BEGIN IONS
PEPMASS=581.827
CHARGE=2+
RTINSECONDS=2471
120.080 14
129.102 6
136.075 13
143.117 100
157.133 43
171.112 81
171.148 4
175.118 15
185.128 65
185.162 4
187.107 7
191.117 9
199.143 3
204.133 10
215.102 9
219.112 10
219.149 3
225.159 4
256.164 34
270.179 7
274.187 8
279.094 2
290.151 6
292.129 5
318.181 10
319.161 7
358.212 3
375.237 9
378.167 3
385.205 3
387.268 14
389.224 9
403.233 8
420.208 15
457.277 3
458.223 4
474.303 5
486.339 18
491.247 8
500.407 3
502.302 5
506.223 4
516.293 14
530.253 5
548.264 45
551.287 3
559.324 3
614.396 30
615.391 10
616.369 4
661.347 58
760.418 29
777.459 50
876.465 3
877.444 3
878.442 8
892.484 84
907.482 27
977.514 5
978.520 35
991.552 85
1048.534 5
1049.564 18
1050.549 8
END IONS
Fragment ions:
y2 +D[+57.0215]K	319.161
y3 +T	420.208
y4 +A	491.247
y5 +G	548.264
y6 +L	661.347
y7 +V	760.418
y8 +F	907.482
y9 +A	978.520
y10 +A	1049.564
b2 +LA	185.128
b3 +A	256.164
b4 +F	403.233
b5 +V	502.302
b6 +L	615.391
y1-H2O	129.102
y5-H2O	530.253
a2	157.133
a4	375.237
a5	474.303
int. VLG	270.179
int. AAF	290.151
int. AFV	318.181
imm. F	120.080
Call: LAAFVLGATD[+57.0215]K
Estimated probability: 0.40
Could also be: LAAFVLGATDK[+57.0215] [0.35]
Too few site-determining ions to place the modification firmly.

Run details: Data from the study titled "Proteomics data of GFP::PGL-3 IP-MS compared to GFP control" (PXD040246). The sample material stems from Caenorhabditis elegans. The sample: material: embryos; treatment: heat stress (26 °C); extract: GFP-Trap immunoprecipitation. Digestion protease: trypsin. Note that the data were acquired on Orbitrap Exploris 480 with HCD fragmentation.